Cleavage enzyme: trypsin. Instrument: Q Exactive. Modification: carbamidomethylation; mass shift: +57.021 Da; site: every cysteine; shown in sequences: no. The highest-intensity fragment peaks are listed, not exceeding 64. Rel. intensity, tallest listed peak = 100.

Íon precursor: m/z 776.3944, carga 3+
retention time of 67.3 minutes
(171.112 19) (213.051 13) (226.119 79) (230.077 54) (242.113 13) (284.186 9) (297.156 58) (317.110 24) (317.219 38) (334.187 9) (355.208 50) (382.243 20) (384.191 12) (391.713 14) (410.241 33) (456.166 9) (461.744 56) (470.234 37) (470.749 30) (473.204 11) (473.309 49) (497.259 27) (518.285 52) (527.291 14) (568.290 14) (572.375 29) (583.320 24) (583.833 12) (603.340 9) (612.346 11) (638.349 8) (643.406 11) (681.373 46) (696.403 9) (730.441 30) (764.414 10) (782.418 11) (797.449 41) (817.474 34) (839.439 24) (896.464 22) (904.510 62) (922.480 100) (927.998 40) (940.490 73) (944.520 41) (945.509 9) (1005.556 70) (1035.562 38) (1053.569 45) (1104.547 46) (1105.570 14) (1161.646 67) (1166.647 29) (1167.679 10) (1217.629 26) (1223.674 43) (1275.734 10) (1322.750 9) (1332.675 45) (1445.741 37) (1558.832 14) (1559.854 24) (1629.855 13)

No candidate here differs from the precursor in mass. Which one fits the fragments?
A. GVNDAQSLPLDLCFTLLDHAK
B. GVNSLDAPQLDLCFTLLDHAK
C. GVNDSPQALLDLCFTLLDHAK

C - GVNDSPQALLDLCFTLLDHAK. Matched b and y ions by option: 10 for A, 10 for B and 14 for C.

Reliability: 99%
Ion assignments: 297.156 int PQA; 317.110 int NDS; 355.208 y3; 410.241 int PQAL; 456.166 b5-NH3; 470.234 y4; 473.204 b5; 583.320 y5; 638.349 int PQALLD; 696.403 y6; 797.449 y7; 927.998 y16²⁺; 944.520 y8; 1104.547 y9; 1217.629 y10; 1332.675 y11; 1445.741 y12; 1558.832 y13; 1629.855 y14